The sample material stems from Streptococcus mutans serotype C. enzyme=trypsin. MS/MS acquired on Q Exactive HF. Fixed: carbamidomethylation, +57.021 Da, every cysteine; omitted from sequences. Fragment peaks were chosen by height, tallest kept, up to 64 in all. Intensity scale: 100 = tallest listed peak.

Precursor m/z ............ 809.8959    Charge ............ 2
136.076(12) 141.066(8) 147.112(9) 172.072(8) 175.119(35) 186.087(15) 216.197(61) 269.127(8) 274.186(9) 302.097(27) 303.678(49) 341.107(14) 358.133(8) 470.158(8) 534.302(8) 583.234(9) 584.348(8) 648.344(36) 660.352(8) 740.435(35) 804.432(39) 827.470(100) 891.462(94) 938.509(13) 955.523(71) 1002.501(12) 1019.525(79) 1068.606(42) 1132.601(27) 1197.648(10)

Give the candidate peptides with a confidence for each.
ANGDELQSGVNM[Oxidation]LVR, probability 0.99

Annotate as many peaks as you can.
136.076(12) [?] 141.066(8) [?] 147.112(9) [?] 172.072(8) [?] 175.119(35) [y1] 186.087(15) [b2] 216.197(61) [?] 269.127(8) [?] 274.186(9) [y2] 302.097(27) [internal-GDE] 303.678(49) [?] 341.107(14) [b4-NH3] 358.133(8) [b4] 470.158(8) [?] 534.302(8) [y4] 583.234(9) [b6-NH3] 584.348(8) [y5-CH4SO] 648.344(36) [y5] 660.352(8) [?] 740.435(35) [y7-CH4SO] 804.432(39) [y7] 827.470(100) [y8-CH4SO] 891.462(94) [y8] 938.509(13) [?] 955.523(71) [y9-CH4SO] 1002.501(12) [y9-NH3] 1019.525(79) [y9] 1068.606(42) [y10-CH4SO] 1132.601(27) [y10] 1197.648(10) [y11-CH4SO]

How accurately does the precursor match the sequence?
By calculation the m/z is 809.8963, which means an error of -0.5 ppm.

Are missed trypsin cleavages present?
The peptide contains none.

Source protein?
DNA-directed RNA polymerase subunit beta (rpoB, Q8DS46), residues 892 to 906.